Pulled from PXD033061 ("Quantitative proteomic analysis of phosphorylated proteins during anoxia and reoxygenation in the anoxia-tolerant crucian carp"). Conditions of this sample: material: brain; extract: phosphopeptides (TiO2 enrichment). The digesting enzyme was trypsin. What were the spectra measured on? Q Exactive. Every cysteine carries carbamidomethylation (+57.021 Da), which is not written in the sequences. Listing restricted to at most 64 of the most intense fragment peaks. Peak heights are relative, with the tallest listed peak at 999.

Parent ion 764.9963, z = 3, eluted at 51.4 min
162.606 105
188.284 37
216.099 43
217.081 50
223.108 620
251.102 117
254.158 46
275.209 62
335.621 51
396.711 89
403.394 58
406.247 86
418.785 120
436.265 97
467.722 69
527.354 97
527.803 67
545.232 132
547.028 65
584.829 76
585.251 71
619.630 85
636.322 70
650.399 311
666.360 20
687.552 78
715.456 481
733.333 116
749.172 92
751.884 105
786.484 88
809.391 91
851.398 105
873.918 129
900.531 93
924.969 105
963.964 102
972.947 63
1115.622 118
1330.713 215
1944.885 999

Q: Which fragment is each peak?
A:
mz,ion
1944.885,y19-H3PO4
223.108,a2
715.456,y6
1330.713,y13
873.918,y17++
1115.622,y10
251.102,b2
751.884,y15++
900.531,y8
809.391,y16++
786.484,y7
406.247,y3
972.947,y19-H3PO4++
275.209,y2
216.099,internal-SQ

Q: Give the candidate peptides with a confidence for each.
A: {"SYS(+79.97)EEDGDAGSSQNAPVLMKK": "95%"}

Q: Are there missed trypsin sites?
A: Yes; the enzyme missed 1, after K20.

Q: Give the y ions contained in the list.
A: y2, y3, y6, y7, y8, y10, y13, y15, y16 and y17.